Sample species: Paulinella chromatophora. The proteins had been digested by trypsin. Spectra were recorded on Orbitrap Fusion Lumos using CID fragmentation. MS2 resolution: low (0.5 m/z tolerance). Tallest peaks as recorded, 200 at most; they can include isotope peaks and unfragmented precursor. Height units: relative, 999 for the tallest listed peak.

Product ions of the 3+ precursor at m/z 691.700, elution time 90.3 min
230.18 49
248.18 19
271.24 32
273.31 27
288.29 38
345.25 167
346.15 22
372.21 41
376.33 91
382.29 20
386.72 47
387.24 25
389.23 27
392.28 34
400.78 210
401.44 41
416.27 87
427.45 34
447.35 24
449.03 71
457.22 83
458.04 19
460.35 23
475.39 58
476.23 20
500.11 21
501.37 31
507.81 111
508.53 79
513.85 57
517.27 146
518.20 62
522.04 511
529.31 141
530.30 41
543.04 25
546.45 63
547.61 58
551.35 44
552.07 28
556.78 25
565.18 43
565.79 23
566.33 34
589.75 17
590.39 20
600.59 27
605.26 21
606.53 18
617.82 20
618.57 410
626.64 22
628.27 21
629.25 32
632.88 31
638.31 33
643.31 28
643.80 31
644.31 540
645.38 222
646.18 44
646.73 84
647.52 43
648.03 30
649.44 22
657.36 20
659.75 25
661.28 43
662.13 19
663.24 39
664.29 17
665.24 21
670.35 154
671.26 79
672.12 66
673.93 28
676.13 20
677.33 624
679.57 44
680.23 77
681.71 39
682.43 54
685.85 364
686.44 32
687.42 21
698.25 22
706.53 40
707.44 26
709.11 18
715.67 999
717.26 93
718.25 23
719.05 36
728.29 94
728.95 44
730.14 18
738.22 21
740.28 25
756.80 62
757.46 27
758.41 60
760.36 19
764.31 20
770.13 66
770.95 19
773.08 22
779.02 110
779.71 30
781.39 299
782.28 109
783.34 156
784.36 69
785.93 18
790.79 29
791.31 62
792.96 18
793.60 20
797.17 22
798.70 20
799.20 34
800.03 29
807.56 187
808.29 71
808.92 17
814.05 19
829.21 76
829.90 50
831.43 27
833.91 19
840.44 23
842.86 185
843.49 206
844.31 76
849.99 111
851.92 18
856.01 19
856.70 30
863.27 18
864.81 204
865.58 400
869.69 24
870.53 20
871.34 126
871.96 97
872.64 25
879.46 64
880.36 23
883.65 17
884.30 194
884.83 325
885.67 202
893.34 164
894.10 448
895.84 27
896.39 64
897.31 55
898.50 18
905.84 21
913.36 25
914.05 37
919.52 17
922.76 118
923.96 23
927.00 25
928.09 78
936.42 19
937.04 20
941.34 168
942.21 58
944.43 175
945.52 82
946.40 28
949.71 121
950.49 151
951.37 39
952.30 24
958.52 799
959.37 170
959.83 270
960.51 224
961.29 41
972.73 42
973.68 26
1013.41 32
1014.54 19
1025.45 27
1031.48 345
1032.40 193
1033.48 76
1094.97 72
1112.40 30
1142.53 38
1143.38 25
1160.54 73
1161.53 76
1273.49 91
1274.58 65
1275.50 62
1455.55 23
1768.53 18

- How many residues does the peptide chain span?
  The peptide is 16 residues long.

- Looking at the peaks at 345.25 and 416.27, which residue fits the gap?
  The gap equals 71.02 and corresponds to alanine (A), which has a residue mass of 71.04.

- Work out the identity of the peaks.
  345.25 is b(1), 372.21 is y(3)-NH3, 389.23 is y(3), 400.78 is b(5)++, 416.27 is b(2), 457.22 is b(6)++, 460.35 is y(4), 517.27 is y(5), 518.20 is y(5) isotope, 522.04 is b(7)++, 529.31 is b(3), 530.30 is b(3) isotope, 618.57 is y(6), 644.31 is b(4), 645.38 is b(4) isotope, 646.73 is b(9)++, 685.85 is prec-H2O+++, 715.67 is y(12)++, 728.29 is b(10)++, 779.02 is b(11)++, 781.39 is y(7), 782.28 is y(7) isotope, 783.34 is b(5)-NH3, 784.36 is b(5)-NH3 isotope, 807.56 is b(12)++, 842.86 is b(13)++, 864.81 is y(15)++, 884.83 is b(14)-H2O++ or b(14)-NH3++, 893.34 is b(14)++, 944.43 is y(8), 945.52 is y(8) isotope, 1031.48 is y(9), 1032.40 is y(9) isotope, 1160.54 is y(10), 1273.49 is y(11)

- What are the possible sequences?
  [TMT6plex]-DAIDRLESYYTGATIR (prob. 99%)

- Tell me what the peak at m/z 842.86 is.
  For m/z 842.86, the assignment is b(13)++: the first 13 residues (DAIDRLESYYTGA), charge 2+.

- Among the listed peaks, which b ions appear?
  b1, b2, b3, b4, b5, b6, b7, b9, b10, b11, b12, b13 and b14.

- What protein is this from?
  Phycobilisome core component-allophycocyanin beta-18 subunit (apcF, B1X429), residues 22 to 37.

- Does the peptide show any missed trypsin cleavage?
  No cut occurred after R5, so the count is 1.